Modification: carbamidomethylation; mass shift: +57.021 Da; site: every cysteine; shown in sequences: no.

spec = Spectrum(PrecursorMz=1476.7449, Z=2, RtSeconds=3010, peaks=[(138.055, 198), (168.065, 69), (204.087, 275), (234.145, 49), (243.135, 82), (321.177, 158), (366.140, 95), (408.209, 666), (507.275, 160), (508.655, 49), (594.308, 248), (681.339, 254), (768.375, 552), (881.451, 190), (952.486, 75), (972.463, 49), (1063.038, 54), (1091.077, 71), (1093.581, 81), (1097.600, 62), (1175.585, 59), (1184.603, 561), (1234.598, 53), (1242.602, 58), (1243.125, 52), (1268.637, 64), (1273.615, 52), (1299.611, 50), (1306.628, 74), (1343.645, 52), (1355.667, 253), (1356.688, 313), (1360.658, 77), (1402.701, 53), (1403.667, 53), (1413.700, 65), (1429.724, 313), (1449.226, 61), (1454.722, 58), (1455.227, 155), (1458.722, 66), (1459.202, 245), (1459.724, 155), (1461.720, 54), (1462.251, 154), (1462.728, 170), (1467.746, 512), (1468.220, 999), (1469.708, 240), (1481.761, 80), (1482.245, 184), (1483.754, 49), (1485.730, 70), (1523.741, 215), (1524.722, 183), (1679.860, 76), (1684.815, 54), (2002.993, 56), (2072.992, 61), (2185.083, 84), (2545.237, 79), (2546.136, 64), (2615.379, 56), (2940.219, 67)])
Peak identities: 234.145 (y2) | 243.135 (b2) | 321.177 (y3) | 408.209 (y4) | 507.275 (y5) | 594.308 (y6) | 681.339 (y7) | 768.375 (y8) | 881.451 (y9) | 952.486 (y10) | 1175.585 (y25-H2O^2) | 1184.603 (y25^2) | 1268.637 (y13) | 1273.615 (b13) | 1355.667 (y28^2) | 1403.667 (b29^2) | 1429.724 (b14) | 1467.746 (precursor-H2O^2) | 1468.220 (precursor-NH3^2) | 1523.741 (y16) | 1679.860 (y17) | 2185.083 (b22) | 2545.237 (b26)
Rank 1: IEVQDTSGGTTALRPSASTQALSSSVSSSK
Certainty: 99%
Mods: none
Molecular formula: C120H206N36O50
Error: +2.3 ppm
Source protein: DNA damage-binding protein 1 (DDB1, Q16531)
Position in protein: 740-769
Organism: Homo sapiens

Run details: Sample: Homo sapiens. Recorded for this sample: extract: whole proteome; method: triplex SILAC (light/medium/heavy), basic reversed-phase fractionation, Q Exactive; silac mix: light DMSO, medium lenalidomide 1 uM, heavy lenalidomide 10 uM; fraction: 04. Proteolytic enzyme: trypsin. Peptide fragmentation: HCD.